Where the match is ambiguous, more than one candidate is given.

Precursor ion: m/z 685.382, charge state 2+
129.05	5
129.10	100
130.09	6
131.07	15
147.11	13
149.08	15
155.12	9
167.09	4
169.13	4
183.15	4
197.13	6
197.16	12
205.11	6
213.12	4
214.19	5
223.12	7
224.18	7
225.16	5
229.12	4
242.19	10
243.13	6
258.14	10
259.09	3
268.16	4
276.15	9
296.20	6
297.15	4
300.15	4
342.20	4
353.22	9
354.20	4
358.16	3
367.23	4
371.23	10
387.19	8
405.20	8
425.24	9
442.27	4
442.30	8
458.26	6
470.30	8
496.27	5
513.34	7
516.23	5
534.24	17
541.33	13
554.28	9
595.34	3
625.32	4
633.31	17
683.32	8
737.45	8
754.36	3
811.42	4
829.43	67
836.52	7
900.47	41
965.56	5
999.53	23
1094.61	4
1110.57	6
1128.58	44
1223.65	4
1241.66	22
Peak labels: y1-H2O 129.10, y1-NH3 130.09, y1 147.11, internal PV-CO 169.13, internal PV 197.13, a2 214.19, b2-H2O 224.18, b2-NH3 225.16, internal EV 229.12, b2 242.19, internal LE 243.13, y2-H2O 258.14, internal EE 259.09, internal VAP 268.16, y2 276.15, internal PVV 296.20, internal EVA 300.15, internal LEV 342.20, b3-H2O 353.22, b3-NH3 354.20, internal VEE 358.16, internal VAPV 367.23, b3 371.23, y3-H2O 387.19, y3 405.20, internal PVVE 425.24, a4 442.30, b4 470.30, a5 513.34, y4-H2O 516.23, y4 534.24, b5 541.33, internal PVVEE 554.28, y5 633.31, internal PVVEEE 683.32, b7 737.45, y7-H2O 811.42, y7 829.43, b8 836.52, y8 900.47, b9 965.56, y9 999.53, b10 1094.61, y10-H2O 1110.57, y10 1128.58, b11 1223.65, y11 1241.66
Putative peptide: KLEVAPVVEEEK
Confidence in the match: high, 99%
Next best: none
Theoretical neutral mass: 1368.7500 Da; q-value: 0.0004; Species: Marchantia polymorpha; Precursor neutral mass: 1368.749 Da; Termini: one end was not made by the enzyme; Order not shown by the fragments: P6-V7

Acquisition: Organism of origin: Marchantia polymorpha. The digestion used trypsin. Instrument and fragmentation method: Orbitrap Exploris 480, HCD.